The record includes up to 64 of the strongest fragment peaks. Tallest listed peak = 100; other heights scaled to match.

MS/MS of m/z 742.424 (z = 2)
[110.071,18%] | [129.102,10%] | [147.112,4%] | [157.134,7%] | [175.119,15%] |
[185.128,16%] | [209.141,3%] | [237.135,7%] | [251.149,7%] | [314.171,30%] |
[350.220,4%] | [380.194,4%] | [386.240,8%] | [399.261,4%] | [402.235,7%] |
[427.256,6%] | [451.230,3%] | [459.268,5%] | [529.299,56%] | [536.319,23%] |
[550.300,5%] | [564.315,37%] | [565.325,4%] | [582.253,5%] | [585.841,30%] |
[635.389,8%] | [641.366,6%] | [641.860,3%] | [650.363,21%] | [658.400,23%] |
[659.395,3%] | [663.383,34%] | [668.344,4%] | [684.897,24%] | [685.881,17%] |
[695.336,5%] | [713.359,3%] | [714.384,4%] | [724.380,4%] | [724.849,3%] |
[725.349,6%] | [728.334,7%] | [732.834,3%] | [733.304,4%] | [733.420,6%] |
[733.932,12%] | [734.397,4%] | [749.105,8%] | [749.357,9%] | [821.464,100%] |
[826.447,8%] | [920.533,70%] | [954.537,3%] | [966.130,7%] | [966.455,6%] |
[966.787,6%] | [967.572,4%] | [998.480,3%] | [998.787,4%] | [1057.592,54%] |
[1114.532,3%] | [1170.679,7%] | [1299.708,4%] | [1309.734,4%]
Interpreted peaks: 175.119 -> y1, 459.268 -> y4, 658.400 -> y6, 821.464 -> y7, 920.533 -> y8, 1057.592 -> y9, 529.299 -> y9++, 1170.679 -> y10, 585.841 -> y10++, 1299.708 -> y11, 650.363 -> y11++, 685.881 -> y12++, 185.128 -> b2, 314.171 -> b3, 427.256 -> b4, 564.315 -> b5, 663.383 -> b6, 826.447 -> b7, 954.537 -> b8, 1309.734 -> b12, 157.134 -> a2, 399.261 -> a4, 536.319 -> a5, 635.389 -> a6, 733.420 -> parent-H2O++, 209.141 -> internal-HV-CO, 237.135 -> internal-HV, 251.149 -> internal-LH, 350.220 -> internal-LHV, 380.194 -> internal-ELH, 451.230 -> internal-AELH, 110.071 -> Imm-H
Suggested sequence: LAELHVYKANAVR
Assignment confidence: 0.99
Also possible: none close
Order not fixed by the main ion series: N10-V12

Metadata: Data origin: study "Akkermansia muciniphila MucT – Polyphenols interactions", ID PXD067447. The sample analysed here came from Akkermansia muciniphila ATCC BAA-835. Sample details: strain: MucT (ATCC BAA-835); material: cells; medium: basal medium; treatment: vehicle control; time: 21 h. Digestion protease: trypsin. Setup: Orbitrap Exploris 480, HCD.